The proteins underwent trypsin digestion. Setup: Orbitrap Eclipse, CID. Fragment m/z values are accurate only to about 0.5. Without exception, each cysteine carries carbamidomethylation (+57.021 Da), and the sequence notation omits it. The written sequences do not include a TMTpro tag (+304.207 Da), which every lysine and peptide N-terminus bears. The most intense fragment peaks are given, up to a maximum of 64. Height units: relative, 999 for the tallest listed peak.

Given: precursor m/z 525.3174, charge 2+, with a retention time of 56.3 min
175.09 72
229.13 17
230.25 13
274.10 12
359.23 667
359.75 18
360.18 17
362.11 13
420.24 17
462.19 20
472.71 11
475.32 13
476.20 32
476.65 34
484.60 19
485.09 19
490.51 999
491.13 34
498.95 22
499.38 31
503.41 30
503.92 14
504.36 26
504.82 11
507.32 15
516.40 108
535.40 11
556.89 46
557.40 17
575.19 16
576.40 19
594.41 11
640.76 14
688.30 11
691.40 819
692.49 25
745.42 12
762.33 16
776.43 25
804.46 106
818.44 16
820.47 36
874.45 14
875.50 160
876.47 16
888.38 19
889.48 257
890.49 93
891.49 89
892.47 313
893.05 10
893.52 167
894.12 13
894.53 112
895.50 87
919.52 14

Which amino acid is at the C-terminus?
Residue: arginine (R).

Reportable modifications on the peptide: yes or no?
No modifications to list.

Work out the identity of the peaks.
{"175.09": "y1", "359.23": "y3", "516.40": "parent-18^2", "691.40": "b4", "692.49": "b4 isotope", "776.43": "a5", "804.46": "b5", "875.50": "b6", "876.47": "b6 isotope"}

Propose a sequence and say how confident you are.
GLTDIAR, probability 0.95

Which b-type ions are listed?
b4, b5 and b6.

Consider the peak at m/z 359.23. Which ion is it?
At m/z 359.23 the ion is y3, which denotes the last 3 residues (IAR), charge 1+.

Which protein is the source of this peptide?
alanine transaminase (KY5_5119c, A0A291QF43), residues 190 to 196.